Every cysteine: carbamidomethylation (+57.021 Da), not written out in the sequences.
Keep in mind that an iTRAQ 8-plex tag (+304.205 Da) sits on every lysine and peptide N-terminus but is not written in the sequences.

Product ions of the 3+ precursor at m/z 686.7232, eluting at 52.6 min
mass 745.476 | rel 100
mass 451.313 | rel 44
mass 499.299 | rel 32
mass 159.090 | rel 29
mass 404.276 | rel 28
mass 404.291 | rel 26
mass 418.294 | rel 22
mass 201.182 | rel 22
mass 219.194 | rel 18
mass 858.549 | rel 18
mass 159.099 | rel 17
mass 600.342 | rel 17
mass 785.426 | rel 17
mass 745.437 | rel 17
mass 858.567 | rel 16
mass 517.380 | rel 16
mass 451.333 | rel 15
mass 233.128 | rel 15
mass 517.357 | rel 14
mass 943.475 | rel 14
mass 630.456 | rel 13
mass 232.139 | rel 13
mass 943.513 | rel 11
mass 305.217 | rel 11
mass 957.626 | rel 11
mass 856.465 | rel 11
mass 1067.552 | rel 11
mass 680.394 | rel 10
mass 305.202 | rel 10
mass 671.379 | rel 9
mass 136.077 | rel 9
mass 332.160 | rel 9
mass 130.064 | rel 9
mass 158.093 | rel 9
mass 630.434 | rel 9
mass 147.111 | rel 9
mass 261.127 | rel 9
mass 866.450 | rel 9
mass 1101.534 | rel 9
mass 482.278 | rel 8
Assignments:
158.093 y1-NH3
232.139 y2
404.276 b1
482.278 y5-NH3
499.299 y5
517.357 b2
600.342 y6
630.456 b3
671.379 y7
745.476 b4
785.426 y8
856.465 y9
858.567 b5
943.513 y10
957.626 b6
Best match: VLLDIVSASANATPGLGR
ID confidence: firm, 99%
Calculated mass: 2057.1788 Da | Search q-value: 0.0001 | Measured neutral mass: 2057.148 Da | Order not fixed by the main ion series: S7-A8, P14-L16, G17-R18

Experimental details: The sample comes from Arachis hypogaea. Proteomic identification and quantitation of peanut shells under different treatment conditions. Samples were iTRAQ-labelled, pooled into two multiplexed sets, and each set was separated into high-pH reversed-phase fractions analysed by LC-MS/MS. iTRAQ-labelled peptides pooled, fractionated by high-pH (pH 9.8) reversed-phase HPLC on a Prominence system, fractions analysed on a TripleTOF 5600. Sample details: run type: fraction series; material: shell; extract: high-pH reversed-phase peptide fraction; itraq channels: mixed treatment conditions. Proteolysis was carried out with trypsin. Recorded on TripleTOF 5600.